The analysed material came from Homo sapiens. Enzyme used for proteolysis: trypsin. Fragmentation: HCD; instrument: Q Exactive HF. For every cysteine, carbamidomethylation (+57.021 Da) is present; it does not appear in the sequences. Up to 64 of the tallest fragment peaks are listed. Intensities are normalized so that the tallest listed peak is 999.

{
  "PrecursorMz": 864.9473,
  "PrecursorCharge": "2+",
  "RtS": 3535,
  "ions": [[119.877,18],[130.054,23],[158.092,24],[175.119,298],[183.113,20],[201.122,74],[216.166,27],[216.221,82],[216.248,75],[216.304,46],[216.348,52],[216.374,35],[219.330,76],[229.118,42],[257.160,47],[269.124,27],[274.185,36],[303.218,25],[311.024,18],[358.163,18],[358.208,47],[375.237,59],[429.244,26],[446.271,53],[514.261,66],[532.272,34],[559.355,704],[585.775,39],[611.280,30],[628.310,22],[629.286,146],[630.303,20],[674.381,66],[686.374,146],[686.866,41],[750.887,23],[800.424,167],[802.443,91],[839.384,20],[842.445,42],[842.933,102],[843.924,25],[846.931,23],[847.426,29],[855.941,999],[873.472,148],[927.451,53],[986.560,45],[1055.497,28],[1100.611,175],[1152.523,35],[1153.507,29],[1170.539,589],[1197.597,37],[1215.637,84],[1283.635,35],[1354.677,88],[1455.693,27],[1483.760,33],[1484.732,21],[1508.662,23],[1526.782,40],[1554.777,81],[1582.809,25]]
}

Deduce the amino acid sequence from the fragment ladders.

Neutral mass 1727.880 Da (precursor m/z 864.9473, 2+).

The y-ion series, read from the C-terminus, with a start of 19.018 (water plus a proton):
y1 175.119: +156.101 = R
y2 274.185: +99.066 = V
y3 375.237: +101.052 = T
y4 446.271: +71.034 = A
y5 559.355: +113.084 = L/I
y6 674.381: +115.026 = D
y7 802.443: +128.062 = Q
y8 873.472: +71.029 = A
y9 986.560: +113.088 = L/I
y10 1100.611: +114.051 = N
y11 1215.637: +115.026 = D
Intact peptide (MH+) less the final y ion: 513.25 = residues not identified by this step

From the N-terminus, the b series, with one proton (1.007) as its origin:
b2 229.118: +228.111 = tentatively D + L/I, or E + V, or M + P, order unknown
b3 358.163: +129.045 = E
b4 514.261: +156.098 = R
b5 629.286: +115.025 = D
b? 927.451: +298.165 = residues not identified by this step
b? 1055.497: +128.046 = Q
b? 1170.539: +115.042 = D
b? 1283.635: +113.096 = L/I
b? 1354.677: +71.042 = A
b? 1554.777: +200.100 = tentatively L/I + S, or T + V, order unknown
Remaining mass between the last b ion and MH+ - H2O: 156.10 = R

Partial sequence: [228.111 Da]ERDNLAQDLATVR. L is written for L/I.

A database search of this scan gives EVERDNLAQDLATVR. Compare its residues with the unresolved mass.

Gap 228.111 -> EV (228.111)
The whole peptide comes to 1727.880 Da, against 1727.880 measured.

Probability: 0.99
Peak annotations: 158.092 is y1-NH3, 175.119 is y1, 201.122 is a2, 229.118 is b2, 257.160 is y2-NH3, 274.185 is y2, 358.163 is b3, 358.208 is y3-NH3, 375.237 is y3, 429.244 is y4-NH3, 446.271 is y4, 514.261 is b4, 559.355 is y5, 585.775 is b10 2+, 611.280 is b5-H2O, 629.286 is b5, 674.381 is y6, 686.374 is y12 2+, 750.887 is y13 2+, 800.424 is y14 2+, 802.443 is y7, 839.384 is b7-NH3, 855.941 is parent-H2O 2+, 873.472 is y8, 927.451 is b8, 986.560 is y9, 1055.497 is b9, 1100.611 is y10, 1152.523 is b10-H2O, 1153.507 is b10-NH3, 1170.539 is b10, 1215.637 is y11, 1283.635 is b11, 1354.677 is b12, 1455.693 is b13, 1483.760 is y13-NH3, 1526.782 is a14, 1554.777 is b14, 1582.809 is y14-NH3